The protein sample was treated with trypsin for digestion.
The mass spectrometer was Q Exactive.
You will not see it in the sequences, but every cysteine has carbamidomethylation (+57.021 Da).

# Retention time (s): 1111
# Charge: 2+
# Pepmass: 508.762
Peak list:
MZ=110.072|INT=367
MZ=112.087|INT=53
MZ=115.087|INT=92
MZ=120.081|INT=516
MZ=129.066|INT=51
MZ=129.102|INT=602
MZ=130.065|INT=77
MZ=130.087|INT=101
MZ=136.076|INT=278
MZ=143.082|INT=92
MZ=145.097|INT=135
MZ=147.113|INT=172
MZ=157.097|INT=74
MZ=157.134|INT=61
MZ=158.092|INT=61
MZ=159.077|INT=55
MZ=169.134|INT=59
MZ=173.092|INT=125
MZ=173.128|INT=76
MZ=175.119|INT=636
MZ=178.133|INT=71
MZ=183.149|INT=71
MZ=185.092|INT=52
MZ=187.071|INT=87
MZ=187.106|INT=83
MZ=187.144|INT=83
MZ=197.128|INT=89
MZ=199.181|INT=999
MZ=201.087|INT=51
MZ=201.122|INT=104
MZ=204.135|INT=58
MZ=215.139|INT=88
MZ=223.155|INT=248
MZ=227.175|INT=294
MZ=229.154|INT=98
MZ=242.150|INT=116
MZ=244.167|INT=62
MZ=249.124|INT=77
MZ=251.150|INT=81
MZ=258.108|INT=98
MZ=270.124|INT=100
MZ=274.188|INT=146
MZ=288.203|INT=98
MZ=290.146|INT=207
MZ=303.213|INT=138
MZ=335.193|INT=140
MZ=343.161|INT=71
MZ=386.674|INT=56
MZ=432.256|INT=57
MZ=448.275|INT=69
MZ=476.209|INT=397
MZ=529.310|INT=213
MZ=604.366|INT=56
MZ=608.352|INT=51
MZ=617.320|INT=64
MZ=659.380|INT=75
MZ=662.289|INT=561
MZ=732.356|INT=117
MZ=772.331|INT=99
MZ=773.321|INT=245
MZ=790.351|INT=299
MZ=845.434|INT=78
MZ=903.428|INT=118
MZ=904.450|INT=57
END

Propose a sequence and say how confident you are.
1. ILQWGEDR (very high)

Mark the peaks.
imm(R-NH3) (112.087), y1-NH3 (158.092), y1 (175.119), a2 (199.181), b2 (227.175), y2 (290.146), y6-H2O++ (386.674), y4 (476.209), y5 (662.289), y6-H2O (772.331), y6-NH3 (773.321), y6 (790.351), y7 (903.428)

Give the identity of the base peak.
The peak at m/z 199.181 is assigned to a2, which represents the first 2 residues (IL), charge 1+, minus CO.